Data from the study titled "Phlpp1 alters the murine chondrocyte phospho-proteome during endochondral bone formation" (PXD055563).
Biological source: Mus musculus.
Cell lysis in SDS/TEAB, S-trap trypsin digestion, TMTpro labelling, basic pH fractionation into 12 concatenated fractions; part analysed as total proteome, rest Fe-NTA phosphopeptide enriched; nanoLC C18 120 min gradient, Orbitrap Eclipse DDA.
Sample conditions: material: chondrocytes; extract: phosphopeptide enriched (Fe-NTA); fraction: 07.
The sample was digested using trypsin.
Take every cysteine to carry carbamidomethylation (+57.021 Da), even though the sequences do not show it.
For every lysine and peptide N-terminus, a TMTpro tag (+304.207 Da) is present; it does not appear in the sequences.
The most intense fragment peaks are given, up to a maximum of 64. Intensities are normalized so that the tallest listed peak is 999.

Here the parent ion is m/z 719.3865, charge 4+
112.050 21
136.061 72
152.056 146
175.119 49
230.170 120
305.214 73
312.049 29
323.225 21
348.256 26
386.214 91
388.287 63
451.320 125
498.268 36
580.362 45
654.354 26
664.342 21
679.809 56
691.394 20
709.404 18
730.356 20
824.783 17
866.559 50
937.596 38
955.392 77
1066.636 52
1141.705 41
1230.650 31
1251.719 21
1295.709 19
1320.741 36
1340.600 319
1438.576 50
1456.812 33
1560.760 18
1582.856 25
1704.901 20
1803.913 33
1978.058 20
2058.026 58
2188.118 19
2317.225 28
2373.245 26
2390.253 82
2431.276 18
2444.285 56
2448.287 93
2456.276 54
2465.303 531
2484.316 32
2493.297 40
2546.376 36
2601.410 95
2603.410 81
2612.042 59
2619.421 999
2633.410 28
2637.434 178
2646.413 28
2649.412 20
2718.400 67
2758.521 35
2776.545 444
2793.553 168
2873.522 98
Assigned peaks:
  451.320 y1 +K
  580.362 y2 +E
  709.404 y3 +E
  1141.705 y4 +K
  1456.812 y7 +GEE
  866.559 b2 +KE
  937.596 b3 +A
  1066.636 b4 +E
  1251.719 b6 +QG
  691.394 y3-H2O
  1582.856 y9-H3PO4
  1320.741 b7-H3PO4
  305.214 tag ion
Possible sequences: {"KEAEQGS[Phospho]GEEKEEK": "fairly high, 90%"}
Elemental formula: C95[13C]28H205N22[15N]8O44P
Calculated mass: 2873.5166 Da
Error: +0.1 ppm
Matched intensity: 11%
From protein: ATP-binding cassette sub-family F member 1 (Abcf1, Q6P542)
Position in protein: 219-232
Measured neutral mass: 2873.517 Da
Residues whose order the peaks leave open: K1-E2, Q5-G6, G8-E10